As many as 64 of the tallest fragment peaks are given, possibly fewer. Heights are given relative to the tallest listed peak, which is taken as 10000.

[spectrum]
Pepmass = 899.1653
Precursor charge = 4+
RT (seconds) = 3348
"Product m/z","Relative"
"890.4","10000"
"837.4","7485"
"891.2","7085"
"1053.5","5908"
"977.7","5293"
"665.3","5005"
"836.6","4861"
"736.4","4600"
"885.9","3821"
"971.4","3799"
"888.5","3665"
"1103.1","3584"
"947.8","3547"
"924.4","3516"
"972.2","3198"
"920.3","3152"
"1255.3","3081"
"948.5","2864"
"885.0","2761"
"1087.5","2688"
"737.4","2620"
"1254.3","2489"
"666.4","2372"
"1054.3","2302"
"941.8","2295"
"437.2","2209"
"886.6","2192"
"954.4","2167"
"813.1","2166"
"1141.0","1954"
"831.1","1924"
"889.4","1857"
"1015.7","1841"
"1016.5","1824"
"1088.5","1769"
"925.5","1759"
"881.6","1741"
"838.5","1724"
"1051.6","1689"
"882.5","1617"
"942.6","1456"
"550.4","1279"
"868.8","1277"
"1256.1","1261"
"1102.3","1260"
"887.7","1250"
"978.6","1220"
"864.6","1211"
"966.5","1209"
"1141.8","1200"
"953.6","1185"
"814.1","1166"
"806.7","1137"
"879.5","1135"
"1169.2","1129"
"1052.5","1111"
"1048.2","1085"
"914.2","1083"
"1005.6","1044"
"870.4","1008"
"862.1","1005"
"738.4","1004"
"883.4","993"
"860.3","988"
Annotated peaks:
y3 +FDR	437.2
y4 +I	550.4
y5 +D	665.3
y6 +A	736.4
y7 +T	837.4
y8 +S	924.4
y9 +Y	1087.5
y18^2	1053.5
b16^2	1005.6
b17^2 +P	1054.3
b19^2 +TE	1169.2
b21^2 +VA	1254.3
b21^3	836.6
y19^2 or b29^3	1141.0
y5 isotope	666.4
y6 isotope	737.4
y7 isotope	838.5
y8 isotope	925.5
y9 isotope	1088.5
Plausible peptides:
- YM[+15.9949]HKVINDLPSC[+71.0371]PC[+71.0371]SYPTEVAYSTADIFDR (85%)
Protein match: Isthmin-1 (Ism1, A2ATD1)
Protein positions: 301-330
Protein's organism: Mus musculus

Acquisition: The sample was prepared from Mus musculus. Conditions of this sample: material: purified recombinant protein (ISM1-His); genotype: recombinant His-tagged Ism1; method: LC-MS, 6220 time-of-flight. The peptides result from digestion with trypsin. Peptides were fragmented with CID. Fragment tolerance: 0.5 m/z.